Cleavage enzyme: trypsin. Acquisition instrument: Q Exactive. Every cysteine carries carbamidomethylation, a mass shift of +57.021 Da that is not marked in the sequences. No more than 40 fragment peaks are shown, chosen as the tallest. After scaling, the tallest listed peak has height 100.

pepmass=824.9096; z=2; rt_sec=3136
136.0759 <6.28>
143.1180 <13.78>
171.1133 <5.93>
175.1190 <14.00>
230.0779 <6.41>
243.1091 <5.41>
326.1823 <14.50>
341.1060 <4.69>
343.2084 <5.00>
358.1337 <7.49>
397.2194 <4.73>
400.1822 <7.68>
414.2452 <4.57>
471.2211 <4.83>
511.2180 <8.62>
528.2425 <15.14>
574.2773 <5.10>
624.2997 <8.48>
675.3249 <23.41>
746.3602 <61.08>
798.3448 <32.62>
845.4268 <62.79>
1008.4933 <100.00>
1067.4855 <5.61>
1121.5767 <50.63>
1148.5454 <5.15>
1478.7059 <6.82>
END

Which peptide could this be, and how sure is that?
{"AVDNQLYVATCAPAR": "confident, 99%"}

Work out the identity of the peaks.
mz,ion
175.1190,y1
343.2084,y3
414.2452,y4
574.2773,y5
675.3249,y6
746.3602,y7
845.4268,y8
1008.4933,y9
1121.5767,y10
1478.7059,y13
171.1133,b2
400.1822,b4
528.2425,b5
326.1823,y3-17
397.2194,y4-17
511.2180,b5-17
624.2997,b6-17
143.1180,a2
230.0779,int(DN)
243.1091,int(NQ)
358.1337,int(DNQ)
471.2211,int(DNQL)
136.0759,imm(Y)

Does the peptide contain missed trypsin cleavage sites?
It has none.